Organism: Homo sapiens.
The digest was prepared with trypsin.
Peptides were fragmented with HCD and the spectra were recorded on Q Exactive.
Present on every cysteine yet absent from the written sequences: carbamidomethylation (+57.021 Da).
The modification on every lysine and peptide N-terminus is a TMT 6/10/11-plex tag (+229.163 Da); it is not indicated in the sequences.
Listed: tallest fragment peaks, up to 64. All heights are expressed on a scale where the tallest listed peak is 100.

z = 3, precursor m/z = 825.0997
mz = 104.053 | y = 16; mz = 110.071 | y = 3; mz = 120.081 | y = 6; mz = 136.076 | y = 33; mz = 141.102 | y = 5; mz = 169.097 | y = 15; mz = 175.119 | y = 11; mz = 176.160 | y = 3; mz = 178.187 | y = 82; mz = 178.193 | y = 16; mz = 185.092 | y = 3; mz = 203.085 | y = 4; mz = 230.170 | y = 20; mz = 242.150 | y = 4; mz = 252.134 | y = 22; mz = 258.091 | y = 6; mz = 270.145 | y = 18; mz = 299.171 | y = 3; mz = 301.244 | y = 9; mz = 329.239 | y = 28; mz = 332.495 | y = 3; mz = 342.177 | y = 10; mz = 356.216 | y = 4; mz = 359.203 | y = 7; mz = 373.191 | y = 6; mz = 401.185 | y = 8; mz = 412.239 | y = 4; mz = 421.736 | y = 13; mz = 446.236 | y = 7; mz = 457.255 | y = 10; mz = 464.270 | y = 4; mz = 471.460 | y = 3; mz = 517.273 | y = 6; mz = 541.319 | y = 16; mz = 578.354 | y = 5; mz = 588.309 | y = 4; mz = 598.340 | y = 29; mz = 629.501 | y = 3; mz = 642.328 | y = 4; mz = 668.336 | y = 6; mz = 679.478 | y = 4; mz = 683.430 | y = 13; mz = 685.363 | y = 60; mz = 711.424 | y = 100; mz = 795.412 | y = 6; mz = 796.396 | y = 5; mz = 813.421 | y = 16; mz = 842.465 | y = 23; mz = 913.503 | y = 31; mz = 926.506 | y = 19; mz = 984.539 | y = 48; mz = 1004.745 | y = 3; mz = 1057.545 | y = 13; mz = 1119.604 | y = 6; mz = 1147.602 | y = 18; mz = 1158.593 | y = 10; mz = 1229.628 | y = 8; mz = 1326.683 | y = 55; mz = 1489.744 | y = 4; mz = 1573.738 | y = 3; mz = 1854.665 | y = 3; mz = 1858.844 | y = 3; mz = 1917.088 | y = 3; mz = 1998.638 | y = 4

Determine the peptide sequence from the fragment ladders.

The precursor, m/z 825.0997 with charge state 3+, has neutral mass 2472.277 Da.

y series, read from the C-terminus, beginning at water plus a proton (19.018):
y1 175.119: +156.101 = R
y3 359.203: +184.084 = a gap (could be P + S, in either order)
y4 446.236: +87.033 = S
y5 517.273: +71.037 = A
y6 588.309: +71.036 = A
y7 685.363: +97.054 = P
y8 813.421: +128.058 = Q
y9 926.506: +113.085 = L/I
y10 1057.545: +131.039 = M
y11 1158.593: +101.048 = T
y12 1229.628: +71.035 = A
y13 1326.683: +97.055 = P
y14 1489.744: +163.061 = Y
Whole peptide (MH+) minus the last y ion: 983.54 = an open gap

The b-ion series, read from the N-terminus, with a start of 1.007 (one proton):
b1 329.239: +328.232 = V with the terminal +229.16
b3 541.319: +212.080 = a gap (could be D + P, in either order)
b4 598.340: +57.021 = G
b5 711.424: +113.084 = L/I
b6 842.465: +131.041 = M
b7 913.503: +71.038 = A
b8 984.539: +71.036 = A
b9 1147.602: +163.063 = Y

Partial sequence: V<gap 212.080>GLMAAYPATMLQPAAS<gap 184.084>R. Each L may be isoleucine.

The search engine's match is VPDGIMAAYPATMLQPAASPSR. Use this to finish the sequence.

PD weighs 212.080, for the gap of 212.080.
PS weighs 184.085, for the gap of 184.084.
The peptide's calculated mass is 2472.271 Da.

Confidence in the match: 99%
Identified fragments:
| m/z | ion |
|---|---|
| 175.119 | y(1) |
| 359.203 | y(3) |
| 446.236 | y(4) |
| 517.273 | y(5) |
| 588.309 | y(6) |
| 685.363 | y(7) |
| 813.421 | y(8) |
| 926.506 | y(9) |
| 1057.545 | y(10) |
| 1158.593 | y(11) |
| 1229.628 | y(12) |
| 1326.683 | y(13) |
| 1489.744 | y(14) |
| 329.239 | b(1) |
| 541.319 | b(3) |
| 598.340 | b(4) |
| 711.424 | b(5) |
| 842.465 | b(6) |
| 913.503 | b(7) |
| 984.539 | b(8) |
| 1147.602 | b(9) |
| 342.177 | y(3)-NH3 |
| 668.336 | y(7)-NH3 |
| 795.412 | y(8)-H2O |
| 796.396 | y(8)-NH3 |
| 301.244 | a(1) |
| 683.430 | a(5) |
| 1119.604 | a(9) |
| 141.102 | int. PA-CO |
| 169.097 | int. PA |
| 185.092 | int. SP |
| 203.085 | int. MA |
| 242.150 | int. LQ |
| 252.134 | int. PAT-H2O |
| 270.145 | int. PAT |
| 373.191 | int. MLQ |
| 401.185 | int. PATM |
| 642.328 | int. PATMLQ |
| 104.053 | immonium M |
| 136.076 | immonium Y |
| 230.170 | intact tag |